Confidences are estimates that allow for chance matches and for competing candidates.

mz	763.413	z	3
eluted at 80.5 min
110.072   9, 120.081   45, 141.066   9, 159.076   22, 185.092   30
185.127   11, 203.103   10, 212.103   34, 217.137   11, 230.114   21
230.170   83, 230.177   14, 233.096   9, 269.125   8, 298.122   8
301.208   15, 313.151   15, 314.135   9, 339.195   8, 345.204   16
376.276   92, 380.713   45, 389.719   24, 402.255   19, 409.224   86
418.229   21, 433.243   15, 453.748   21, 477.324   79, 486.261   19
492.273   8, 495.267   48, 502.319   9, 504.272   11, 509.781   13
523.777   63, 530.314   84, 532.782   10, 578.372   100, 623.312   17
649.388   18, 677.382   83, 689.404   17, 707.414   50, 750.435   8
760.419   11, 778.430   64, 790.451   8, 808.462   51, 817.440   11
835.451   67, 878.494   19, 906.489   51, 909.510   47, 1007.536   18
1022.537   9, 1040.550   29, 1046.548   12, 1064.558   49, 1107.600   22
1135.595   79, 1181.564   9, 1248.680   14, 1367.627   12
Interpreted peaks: 376.276 = y1 | 477.324 = y2 | 578.372 = y3 | 707.414 = y4 | 808.462 = y5 | 909.510 = y6 | 1040.550 = y7 | 301.208 = b1 | 402.255 = b2 | 530.314 = b3 | 677.382 = b4 | 778.430 = b5 | 835.451 = b6 | 906.489 = b7 | 1007.536 = b8 | 1064.558 = b9 | 1135.595 = b10 | 1248.680 = b11 | 689.404 = y4-H2O | 345.204 = y4-H2O++ | 790.451 = y5-H2O | 1022.537 = y7-H2O | 760.419 = b5-H2O | 817.440 = b6-H2O | 1046.548 = b9-H2O | 502.319 = a3 | 649.388 = a4 | 750.435 = a5 | 878.494 = a7 | 1107.600 = a10 | 141.066 = internal-TG-H2O | 159.076 = internal-TG | 185.092 = internal-TT-H2O | 185.127 = internal-AI | 203.103 = internal-TT | 212.103 = internal-TQ-H2O | 230.114 = internal-TQ | 233.096 = internal-MT | 120.081 = Imm-F | 230.170 = cleaved tag
Proposed peptide: [+229.1629]-ATQFTGATGAIMTTETTK[+229.1629]
Estimated confidence: 0.99
Chemical formula: C93[13C]8H168N22[15N]2O33S
Calculated mass: 2287.2135 Da
Explained intensity: 74%
Bonds covered: 17 of 17
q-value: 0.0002
Source protein: Desmoglein-2 (DSG2, Q14126)
Observed mass: 2287.217 Da
Order not fixed by the main ion series: none

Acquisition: The biological material was derived from Homo sapiens. Sample details: run type: fraction series; material: cells; fraction: 5. Protein cleavage by trypsin. The instrument in this experiment was Q Exactive HF; ions were fragmented by HCD.